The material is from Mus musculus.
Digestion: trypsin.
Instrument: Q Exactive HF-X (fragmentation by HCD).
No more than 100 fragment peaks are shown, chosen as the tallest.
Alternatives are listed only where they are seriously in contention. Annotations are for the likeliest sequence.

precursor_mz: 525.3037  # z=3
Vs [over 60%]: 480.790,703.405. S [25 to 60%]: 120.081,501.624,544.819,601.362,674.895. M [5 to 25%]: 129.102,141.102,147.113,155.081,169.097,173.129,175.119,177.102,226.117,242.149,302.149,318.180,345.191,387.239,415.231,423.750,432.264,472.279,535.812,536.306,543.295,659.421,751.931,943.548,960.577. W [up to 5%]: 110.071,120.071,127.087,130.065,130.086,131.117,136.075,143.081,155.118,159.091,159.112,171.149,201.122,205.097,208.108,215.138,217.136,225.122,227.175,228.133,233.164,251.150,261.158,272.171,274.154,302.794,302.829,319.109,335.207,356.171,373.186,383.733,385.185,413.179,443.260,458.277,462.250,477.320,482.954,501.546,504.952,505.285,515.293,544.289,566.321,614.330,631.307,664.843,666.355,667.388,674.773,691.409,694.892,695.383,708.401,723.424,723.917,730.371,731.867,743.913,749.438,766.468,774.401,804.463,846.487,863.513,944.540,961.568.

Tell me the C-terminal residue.
The residue is arginine (R).

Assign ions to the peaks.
{"175.119": "y1 +R", "272.171": "y2 +P", "335.207": "y5^2 +LRQ", "766.468": "y6 +P", "383.733": "y6^2", "863.513": "y7 +P", "432.264": "y7^2", "960.577": "y8 +P", "480.790": "y8^2", "544.819": "y9^2 +Q", "601.362": "y10^2 +L", "674.895": "y11^2 +F", "703.405": "y12^2 +G", "751.931": "y13^2 +P", "501.624": "y13^3", "169.097": "b2 +AP", "226.117": "b3 +G", "373.186": "b4 +F", "614.330": "b6 +LQ", "749.438": "y6-NH3", "846.487": "y7-NH3", "423.750": "y7-NH3^2", "943.548": "y8-NH3", "472.279": "y8-NH3^2", "536.306": "y9-NH3^2", "694.892": "y12-NH3^2", "208.108": "b3-H2O", "141.102": "a2", "345.191": "a4", "127.087": "internal PG-CO", "155.081": "internal PG", "177.102": "internal GF-CO", "205.097": "internal GF", "233.164": "internal FL-CO", "242.149": "internal LQ", "261.158": "internal FL", "302.149": "internal PGF", "318.180": "internal GFL", "415.231": "internal PGFL", "543.295": "internal PGFLQ", "120.081": "imm F"}

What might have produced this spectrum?
APGFLQPPPLRQPR [99%]